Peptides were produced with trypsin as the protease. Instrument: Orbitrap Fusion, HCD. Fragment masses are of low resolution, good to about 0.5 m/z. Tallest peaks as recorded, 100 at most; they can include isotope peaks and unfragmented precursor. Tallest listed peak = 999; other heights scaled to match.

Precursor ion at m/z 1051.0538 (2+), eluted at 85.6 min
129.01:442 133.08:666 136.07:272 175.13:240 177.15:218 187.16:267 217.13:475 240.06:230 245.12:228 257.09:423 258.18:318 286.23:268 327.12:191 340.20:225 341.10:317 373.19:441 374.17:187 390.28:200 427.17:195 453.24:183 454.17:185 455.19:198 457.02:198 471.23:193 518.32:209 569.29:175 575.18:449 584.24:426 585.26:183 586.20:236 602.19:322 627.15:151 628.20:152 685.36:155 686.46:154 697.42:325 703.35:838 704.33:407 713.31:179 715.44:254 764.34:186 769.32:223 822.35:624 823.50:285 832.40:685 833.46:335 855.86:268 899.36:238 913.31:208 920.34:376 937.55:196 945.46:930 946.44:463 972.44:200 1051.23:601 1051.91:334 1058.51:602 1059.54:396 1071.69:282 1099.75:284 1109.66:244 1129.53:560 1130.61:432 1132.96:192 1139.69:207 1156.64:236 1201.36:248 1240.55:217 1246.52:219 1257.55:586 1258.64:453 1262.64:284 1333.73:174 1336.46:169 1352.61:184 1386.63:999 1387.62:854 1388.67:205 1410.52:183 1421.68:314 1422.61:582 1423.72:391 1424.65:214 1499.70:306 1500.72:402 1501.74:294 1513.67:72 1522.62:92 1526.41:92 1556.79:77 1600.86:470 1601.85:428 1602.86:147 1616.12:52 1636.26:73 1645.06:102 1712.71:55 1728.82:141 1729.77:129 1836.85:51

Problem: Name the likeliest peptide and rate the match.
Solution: MLQQTIEQALLEQGRITE
Confidence: 99%

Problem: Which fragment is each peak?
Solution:
ion	m/z
a2	217.13
b2	245.12
b3	373.19
y4	518.32
y5	575.18
b5-H2O	584.24
b5	602.19
y6-H2O	685.36
b6-H2O	697.42
y6	703.35
y6 M+1	704.33
b6	715.44
y7	832.40
y7 M+1	833.46
y8	945.46
y8 M+1	946.44
b8	972.44
y9	1058.51
y9 M+1	1059.54
y10	1129.53
y10 M+1	1130.61
b10	1156.64
y11	1257.55
y11 M+1	1258.64
y12	1386.63
y12 M+1	1387.62
y13	1499.70
y14	1600.86
y14 M+1	1601.85
y15	1728.82
y15 M+1	1729.77

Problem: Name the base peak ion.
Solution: The ion observed at m/z 1386.63 is y12. It represents the last 12 residues (EQALLEQGRITE), charge 1+.